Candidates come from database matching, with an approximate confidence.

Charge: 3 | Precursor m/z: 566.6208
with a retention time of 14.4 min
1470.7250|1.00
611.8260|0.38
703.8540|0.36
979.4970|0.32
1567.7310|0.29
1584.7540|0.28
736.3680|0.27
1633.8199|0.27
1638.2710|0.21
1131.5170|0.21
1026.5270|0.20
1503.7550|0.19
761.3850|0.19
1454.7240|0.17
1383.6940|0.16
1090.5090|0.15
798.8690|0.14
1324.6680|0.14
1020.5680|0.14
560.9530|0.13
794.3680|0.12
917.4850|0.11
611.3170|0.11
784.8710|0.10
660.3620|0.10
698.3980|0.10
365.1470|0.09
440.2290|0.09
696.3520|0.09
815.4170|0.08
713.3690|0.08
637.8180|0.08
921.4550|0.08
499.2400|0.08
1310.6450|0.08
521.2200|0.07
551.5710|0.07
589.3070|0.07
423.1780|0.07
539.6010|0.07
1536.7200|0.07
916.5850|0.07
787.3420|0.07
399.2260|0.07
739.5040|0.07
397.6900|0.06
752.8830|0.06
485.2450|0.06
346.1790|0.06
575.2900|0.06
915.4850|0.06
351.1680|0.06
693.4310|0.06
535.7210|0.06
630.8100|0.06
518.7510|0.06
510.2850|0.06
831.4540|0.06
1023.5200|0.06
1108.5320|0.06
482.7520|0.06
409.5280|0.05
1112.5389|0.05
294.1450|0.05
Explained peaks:
* 294.1450 = y2
* 794.3680 = y6
* 397.6900 = y6^2+
* 979.4970 = y8
* 1383.6940 = y11
* 1470.7250 = y12
* 1584.7540 = y13
* 915.4850 = y8-CH4SO
* 1090.5090 = y9-NH3
* 1567.7310 = y13-NH3
* 560.9530 = precursor-NH3^3+
* 365.1470 = internal NSY
Peptide candidates:
#1 LNSYIQGKNEKEM(ox)K - high, 90%
Modifications: oxidation on M13; Elemental formula: C72H120N20O25S; Calculated mass: 1696.8454 Da; Precursor mass error: -2.9 ppm; Intensity explained: 33%; Bonds covered: 6 of 13; Protein's organism: Homo sapiens; Order taken from the database: Y4-Q6, G7-K8, N9-E12, M13-K14

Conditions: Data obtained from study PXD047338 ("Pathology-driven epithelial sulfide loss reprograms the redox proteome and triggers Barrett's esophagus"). Taxon: Homo sapiens. Conditions of this sample: material: esophageal biopsy. Digestion protease: trypsin. The experiment used timsTOF Pro 2 as its mass spectrometer.